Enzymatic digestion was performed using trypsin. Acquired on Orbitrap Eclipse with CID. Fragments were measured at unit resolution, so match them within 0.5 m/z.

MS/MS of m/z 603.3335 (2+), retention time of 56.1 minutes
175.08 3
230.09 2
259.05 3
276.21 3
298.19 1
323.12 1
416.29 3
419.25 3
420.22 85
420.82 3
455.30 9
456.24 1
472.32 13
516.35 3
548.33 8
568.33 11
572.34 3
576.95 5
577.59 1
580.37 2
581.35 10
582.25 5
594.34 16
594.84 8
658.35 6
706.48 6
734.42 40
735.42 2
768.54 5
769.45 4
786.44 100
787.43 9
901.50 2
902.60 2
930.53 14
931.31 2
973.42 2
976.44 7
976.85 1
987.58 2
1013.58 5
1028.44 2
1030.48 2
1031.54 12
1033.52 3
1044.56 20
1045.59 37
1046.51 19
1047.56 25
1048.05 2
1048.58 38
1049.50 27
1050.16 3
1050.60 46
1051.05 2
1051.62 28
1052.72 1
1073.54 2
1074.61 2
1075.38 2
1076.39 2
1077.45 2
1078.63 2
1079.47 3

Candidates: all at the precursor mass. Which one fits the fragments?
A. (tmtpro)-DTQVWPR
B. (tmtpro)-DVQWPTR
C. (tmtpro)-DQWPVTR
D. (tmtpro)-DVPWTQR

C, peptide (tmtpro)-DQWPVTR.

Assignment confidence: 0.98
Peak annotations: y1 = 175.08, y2 = 276.21, y4 = 472.32, y5 = 658.35, y6 = 786.44, b1 = 420.22, b2 = 548.33, b3 = 734.42, b5 = 930.53, b6 = 1031.54, y4-NH3 = 455.30, y6-H2O = 768.54, b6-H2O = 1013.58, a3 = 706.48, precursor-H2O++ = 594.34, y4-NH3 M+1 = 456.24, b3 M+1 = 735.42, y6 M+1 = 787.43